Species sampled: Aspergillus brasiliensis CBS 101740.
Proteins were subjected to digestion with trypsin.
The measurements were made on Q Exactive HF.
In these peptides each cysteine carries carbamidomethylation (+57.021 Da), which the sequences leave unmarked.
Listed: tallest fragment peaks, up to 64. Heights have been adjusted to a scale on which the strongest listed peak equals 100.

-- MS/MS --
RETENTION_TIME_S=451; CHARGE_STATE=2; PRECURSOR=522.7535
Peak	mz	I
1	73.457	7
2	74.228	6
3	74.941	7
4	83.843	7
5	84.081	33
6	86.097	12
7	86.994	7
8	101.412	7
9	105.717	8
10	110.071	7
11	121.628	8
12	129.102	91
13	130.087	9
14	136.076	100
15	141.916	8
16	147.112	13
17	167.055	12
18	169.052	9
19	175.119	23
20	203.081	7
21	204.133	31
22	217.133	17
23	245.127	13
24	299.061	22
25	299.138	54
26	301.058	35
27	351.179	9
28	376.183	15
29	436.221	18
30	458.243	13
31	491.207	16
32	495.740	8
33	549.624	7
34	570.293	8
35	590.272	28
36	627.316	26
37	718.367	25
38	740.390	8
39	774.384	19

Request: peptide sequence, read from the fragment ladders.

The precursor is at m/z 522.7535, its charge is 2+, and its neutral mass is 1043.492 Da.

y series, read from the C-terminus, starting from water plus a proton (19.018):
y1 147.112: +128.094 = K
y2 204.133: +57.021 = G
y4 376.183: +172.050 = possibly D + G
y5 491.207: +115.024 = D
y6 590.272: +99.065 = V
y7 718.367: +128.095 = K
Last y ion to whole peptide (MH+): 326.13 = perhaps Y + Y

Reading, N- to C-terminus: (326.13 Da)KVD(172.050 Da)GK (unresolved stretches are given as masses).

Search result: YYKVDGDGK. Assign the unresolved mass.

Gap 326.13 -> YY (326.127)
Gap 172.050 -> GD (172.048)
Calculated mass 1043.492 Da; observed 1043.492 Da.

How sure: 99%
Labelled peaks: 147.112 y1+; 204.133 y2+; 376.183 y4+; 491.207 y5+; 590.272 y6+; 718.367 y7+; 129.102 y1-H2O+; 130.087 y1-NH3+; 351.179 y7-NH3++; 299.138 a2+; 84.081 imm. K-NH3; 136.076 imm. Y